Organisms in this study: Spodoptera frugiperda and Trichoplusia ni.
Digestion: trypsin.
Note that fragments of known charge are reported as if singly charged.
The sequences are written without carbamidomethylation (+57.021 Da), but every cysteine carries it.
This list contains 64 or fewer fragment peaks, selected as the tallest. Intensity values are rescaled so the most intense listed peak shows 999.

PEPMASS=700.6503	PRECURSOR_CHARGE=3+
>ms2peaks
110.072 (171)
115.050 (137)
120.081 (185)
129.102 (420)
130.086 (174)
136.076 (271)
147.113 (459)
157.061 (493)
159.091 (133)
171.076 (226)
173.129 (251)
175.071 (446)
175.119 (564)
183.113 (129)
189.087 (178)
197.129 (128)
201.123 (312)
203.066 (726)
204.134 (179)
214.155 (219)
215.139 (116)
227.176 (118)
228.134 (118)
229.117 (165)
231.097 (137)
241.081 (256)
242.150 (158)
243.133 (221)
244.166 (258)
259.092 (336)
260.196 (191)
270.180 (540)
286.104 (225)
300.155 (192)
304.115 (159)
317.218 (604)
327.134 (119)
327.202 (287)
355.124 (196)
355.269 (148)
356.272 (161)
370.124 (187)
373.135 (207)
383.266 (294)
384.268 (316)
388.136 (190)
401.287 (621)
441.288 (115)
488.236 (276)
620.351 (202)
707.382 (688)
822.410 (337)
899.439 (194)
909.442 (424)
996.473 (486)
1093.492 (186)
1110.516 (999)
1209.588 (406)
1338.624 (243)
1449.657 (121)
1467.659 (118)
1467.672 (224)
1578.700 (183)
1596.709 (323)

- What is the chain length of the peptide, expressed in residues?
  Its length is 19 residues.

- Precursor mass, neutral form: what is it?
  2098.929 Da [(m/z − 1.00728) × 3].

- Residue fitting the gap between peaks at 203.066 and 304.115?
  They sit 101.049 apart, and that matches threonine (T) (residue mass 101.048).

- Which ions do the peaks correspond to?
  147.113 -> y1, 244.166 -> y2, 620.351 -> y5, 707.382 -> y6, 822.410 -> y7, 909.442 -> y8, 996.473 -> y9, 1110.516 -> y10, 1209.588 -> y11, 1338.624 -> y12, 1467.672 -> y13, 1596.709 -> y14, 203.066 -> b2, 304.115 -> b3, 129.102 -> y1-H2O, 130.086 -> y1-NH3, 1093.492 -> y10-NH3, 1449.657 -> y13-H2O, 1578.700 -> y14-H2O, 286.104 -> b3-H2O, 373.135 -> b4-H2O, 175.071 -> a2, 171.076 -> int. TS-H2O, 173.129 -> int. SL-CO, 183.113 -> int. SL-H2O, 189.087 -> int. TS, 201.123 -> int. SL, 215.139 -> int. LE-CO, 229.117 -> int. EV, 231.097 -> int. EE-CO, 241.081 -> int. EE-H2O, 243.133 -> int. LE, 259.092 -> int. EE, 370.124 -> int. EEE-H2O, 388.136 -> int. EEE, 136.076 -> imm. Y

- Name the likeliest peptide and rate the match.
  SDTSLEEEVNSSDSGYRPK
Est. probability: 0.99

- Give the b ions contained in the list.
  b2 and b3.

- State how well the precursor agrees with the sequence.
  Calculated m/z 700.6503 implies an error of 0.0 ppm.

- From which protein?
  Coronin (SFRICE_010396, A0A2H1UZY6, Spodoptera frugiperda), residues 840 to 858 (not unique: other genes encoding it, 1).